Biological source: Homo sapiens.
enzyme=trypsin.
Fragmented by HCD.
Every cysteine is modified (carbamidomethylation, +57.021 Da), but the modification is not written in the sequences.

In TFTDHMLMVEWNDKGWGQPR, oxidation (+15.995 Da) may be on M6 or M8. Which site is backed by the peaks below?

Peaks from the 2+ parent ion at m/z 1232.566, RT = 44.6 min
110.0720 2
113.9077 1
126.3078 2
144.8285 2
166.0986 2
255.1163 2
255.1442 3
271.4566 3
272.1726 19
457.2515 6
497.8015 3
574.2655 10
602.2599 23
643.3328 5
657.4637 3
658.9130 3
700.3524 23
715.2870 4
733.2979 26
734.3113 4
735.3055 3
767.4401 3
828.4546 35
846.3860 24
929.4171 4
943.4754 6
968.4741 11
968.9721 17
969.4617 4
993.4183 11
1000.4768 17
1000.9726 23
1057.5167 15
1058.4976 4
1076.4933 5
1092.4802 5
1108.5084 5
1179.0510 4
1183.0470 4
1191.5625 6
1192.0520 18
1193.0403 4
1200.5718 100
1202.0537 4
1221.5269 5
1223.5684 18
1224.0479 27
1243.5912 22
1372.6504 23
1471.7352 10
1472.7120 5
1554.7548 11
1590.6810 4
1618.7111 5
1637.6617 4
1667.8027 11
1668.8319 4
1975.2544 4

The site that agrees with b6 at 733.2979 and b7 at 846.3860 is M8 and not M6. Modified at M8: TFTDHMLM[Oxidation]VEWNDKGWGQPR.

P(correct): 0.99
Assignments: 272.17 [y2]; 457.25 [y4]; 643.33 [y5]; 700.35 [y6]; 828.45 [y7]; 943.48 [y8]; 1057.52 [y9]; 1243.59 [y10]; 1372.65 [y11]; 1000.48 [y16^2+]; 1108.51 [y18^2+]; 602.26 [b5]; 733.30 [b6]; 846.39 [b7]; 993.42 [b8]; 1092.48 [b9]; 1221.53 [b10]; 255.14 [y2-NH3]; 1554.75 [y13-CH4SO]; 968.47 [y16-CH4SO^2+]; 715.29 [b6-H2O]; 929.42 [b8-CH4SO]; 574.27 [a5]; 1200.57 [precursor-CH4SO^2+]; 1223.57 [precursor-H2O^2+]; 1224.05 [precursor-NH3^2+]; 110.07 [H immonium]; 968.97 [y16-CH4SO^2+ isotope]; 1000.97 [y16^2+ isotope]